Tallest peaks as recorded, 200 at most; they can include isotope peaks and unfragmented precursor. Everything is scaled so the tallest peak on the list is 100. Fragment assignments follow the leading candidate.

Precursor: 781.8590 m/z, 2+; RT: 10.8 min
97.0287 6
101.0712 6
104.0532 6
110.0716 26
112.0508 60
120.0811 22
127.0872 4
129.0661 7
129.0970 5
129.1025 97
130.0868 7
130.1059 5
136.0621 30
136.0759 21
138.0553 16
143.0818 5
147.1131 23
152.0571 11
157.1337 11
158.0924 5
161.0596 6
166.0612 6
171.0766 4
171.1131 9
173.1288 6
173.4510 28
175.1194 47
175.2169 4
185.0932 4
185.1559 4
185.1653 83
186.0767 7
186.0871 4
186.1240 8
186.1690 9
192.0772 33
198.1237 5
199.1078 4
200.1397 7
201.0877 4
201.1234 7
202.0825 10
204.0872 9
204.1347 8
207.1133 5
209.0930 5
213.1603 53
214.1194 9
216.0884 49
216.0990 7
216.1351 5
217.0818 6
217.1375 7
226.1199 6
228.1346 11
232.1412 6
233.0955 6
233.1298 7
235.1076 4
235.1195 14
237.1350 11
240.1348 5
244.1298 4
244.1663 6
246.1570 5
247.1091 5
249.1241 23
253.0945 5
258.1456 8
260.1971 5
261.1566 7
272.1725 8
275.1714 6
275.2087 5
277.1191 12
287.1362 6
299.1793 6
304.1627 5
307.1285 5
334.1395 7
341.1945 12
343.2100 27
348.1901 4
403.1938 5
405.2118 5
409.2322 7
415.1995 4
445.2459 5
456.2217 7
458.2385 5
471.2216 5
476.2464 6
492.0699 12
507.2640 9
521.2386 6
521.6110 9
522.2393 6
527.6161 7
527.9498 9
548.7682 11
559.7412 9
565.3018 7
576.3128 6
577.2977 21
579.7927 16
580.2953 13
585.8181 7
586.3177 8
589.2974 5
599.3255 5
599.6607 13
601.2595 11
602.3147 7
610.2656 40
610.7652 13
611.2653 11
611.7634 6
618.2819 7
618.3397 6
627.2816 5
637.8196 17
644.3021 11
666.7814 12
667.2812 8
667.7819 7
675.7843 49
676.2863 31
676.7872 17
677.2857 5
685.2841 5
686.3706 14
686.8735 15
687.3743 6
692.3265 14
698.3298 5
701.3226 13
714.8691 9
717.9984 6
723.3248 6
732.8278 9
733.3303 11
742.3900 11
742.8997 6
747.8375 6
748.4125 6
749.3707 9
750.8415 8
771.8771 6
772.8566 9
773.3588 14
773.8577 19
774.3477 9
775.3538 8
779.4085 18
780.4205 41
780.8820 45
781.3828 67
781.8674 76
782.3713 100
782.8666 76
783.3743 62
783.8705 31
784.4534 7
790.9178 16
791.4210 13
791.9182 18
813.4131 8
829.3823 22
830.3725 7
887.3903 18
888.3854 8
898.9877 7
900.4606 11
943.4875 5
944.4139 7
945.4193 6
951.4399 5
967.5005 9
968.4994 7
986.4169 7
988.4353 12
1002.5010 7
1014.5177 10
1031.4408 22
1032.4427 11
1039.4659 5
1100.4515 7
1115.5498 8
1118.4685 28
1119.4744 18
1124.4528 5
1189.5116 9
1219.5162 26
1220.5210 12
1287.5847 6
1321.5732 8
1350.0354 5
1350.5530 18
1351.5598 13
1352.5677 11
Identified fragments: imm(M) 104.0532, imm(H) 110.0716, y1-NH3 158.0924, y1 175.1194, a2 185.1653, b2 213.1603, y2-NH3 287.1362, y2 304.1627, y3 405.2118, y7++ 415.1995, b4 445.2459, y4-H2O 458.2385, y4 476.2464, y10++ 559.7412, y5 577.2977, y11-H2O++ 601.2595, y11++ 610.2656, y11++ M+1 610.7652, y11++ M+2 611.2653, y11++ M+3 611.7634, y12-H2O++ 666.7814, y12-H2O++ M+1 667.2812, y12-H2O++ M+2 667.7819, y12++ 675.7843, y12++ M+1 676.2863, y12++ M+2 676.7872, y12++ M+3 677.2857, y6 692.3265, y13-H2O++ 723.3248, precursor-H2O++ 772.8566, precursor-NH3++ 773.3588, precursor-NH3++ M+1 773.8577, y7 829.3823, y8 944.4139, y8 M+1 945.4193, b9 986.4169, y9 1031.4408, y9 M+1 1032.4427, y10-H2O 1100.4515, y10 1118.4685, y10 M+1 1119.4744, y11 1219.5162, y11 M+1 1220.5210, y12 1350.5530, y12 M+1 1351.5598, y12 M+2 1352.5677
Sequence: VIMTSSDHDTATER
Est. probability: 0.99
Could also be: none in contention
Mods: none
Formula: C62H103N19O26S
Calculated mass: 1561.7042 Da
Precursor mass error: -0.5 ppm
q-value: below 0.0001
Measured neutral mass: 1561.703 Da
Residues whose order the peaks leave open: V1-I2

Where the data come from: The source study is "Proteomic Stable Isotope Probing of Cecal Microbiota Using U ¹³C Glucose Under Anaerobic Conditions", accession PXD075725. Conditions of this sample: organism: mouse cecal microbiota; treatment: 100% U-13C glucose labelling; medium: deoxygenated M9 medium with 0.3 g/L sodium thioglycolate; setting: anaerobic incubation. Proteolytic enzyme: trypsin. Acquisition details: instrument Orbitrap Fusion Lumos, fragmentation HCD.